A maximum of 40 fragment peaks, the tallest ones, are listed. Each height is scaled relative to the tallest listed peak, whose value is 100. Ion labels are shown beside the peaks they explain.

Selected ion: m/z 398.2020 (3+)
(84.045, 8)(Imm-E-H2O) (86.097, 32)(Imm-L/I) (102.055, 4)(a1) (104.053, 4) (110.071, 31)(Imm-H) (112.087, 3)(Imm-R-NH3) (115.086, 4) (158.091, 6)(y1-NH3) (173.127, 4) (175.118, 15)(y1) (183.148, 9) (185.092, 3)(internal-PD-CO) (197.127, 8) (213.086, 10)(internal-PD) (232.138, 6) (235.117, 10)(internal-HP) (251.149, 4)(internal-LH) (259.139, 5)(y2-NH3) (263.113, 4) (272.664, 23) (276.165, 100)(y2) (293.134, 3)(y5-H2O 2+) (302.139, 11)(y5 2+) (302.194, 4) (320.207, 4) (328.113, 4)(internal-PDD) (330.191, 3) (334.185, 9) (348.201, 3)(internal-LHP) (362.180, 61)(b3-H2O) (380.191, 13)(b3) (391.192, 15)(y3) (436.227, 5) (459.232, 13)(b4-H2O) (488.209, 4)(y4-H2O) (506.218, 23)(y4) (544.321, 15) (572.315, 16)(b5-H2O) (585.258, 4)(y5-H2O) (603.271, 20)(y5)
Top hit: ELHPLPDDTR [high]
Monoisotopic mass: 1191.5884 Da | Precursor mass error: -3.5 ppm | Bonds covered: 6 of 9 | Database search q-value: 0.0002 | From protein: D-alanine aminotransferase (dat, A0A0K2GIU1) | Protein positions: 127-136 | Observed mass: 1191.584 Da

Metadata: Organism: Nitrospira moscoviensis. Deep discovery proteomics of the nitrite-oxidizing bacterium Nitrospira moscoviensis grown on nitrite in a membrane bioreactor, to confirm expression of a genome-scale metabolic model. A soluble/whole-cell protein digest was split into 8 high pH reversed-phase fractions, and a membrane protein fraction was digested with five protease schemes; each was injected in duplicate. Conditions of this sample: run type: fraction series; strain: M-1; genome: NZ_CP011801.1; material: cells; medium: NOB mineral salts medium with nitrite; setting: membrane bioreactor, steady state; extract: soluble protein fraction, high pH reversed-phase fractionated; fraction: high pH fraction 2. Digestion was done with trypsin. The data come from Q Exactive.